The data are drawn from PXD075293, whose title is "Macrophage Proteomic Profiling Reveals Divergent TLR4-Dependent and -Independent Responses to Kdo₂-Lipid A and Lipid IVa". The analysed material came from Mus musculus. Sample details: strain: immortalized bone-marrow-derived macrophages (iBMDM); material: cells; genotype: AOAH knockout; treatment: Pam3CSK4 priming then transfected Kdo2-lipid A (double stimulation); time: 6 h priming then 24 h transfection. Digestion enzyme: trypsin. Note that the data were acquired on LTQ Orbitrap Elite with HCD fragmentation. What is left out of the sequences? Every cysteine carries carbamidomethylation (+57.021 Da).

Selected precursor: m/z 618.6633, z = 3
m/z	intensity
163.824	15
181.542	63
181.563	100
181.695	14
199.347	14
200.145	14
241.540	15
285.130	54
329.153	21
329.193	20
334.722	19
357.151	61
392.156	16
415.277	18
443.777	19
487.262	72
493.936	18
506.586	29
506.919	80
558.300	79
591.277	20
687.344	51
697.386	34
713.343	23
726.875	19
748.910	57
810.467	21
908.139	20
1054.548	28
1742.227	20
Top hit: (pyro)-QFVPTKIEQIEAGTPGR
Confidence in the match: 90%
Alternative assignments: nothing close
Formula: C83H132N22O26
Precursor error: -0.1 ppm
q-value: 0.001
Organism: Mus musculus
Measured neutral mass: 1852.968 Da
Marked peaks:
329.193	y3
487.262	y5
558.300	y6
687.344	y7
697.386	internal-PTKIEQ
748.910	y14²⁺
1054.548	b9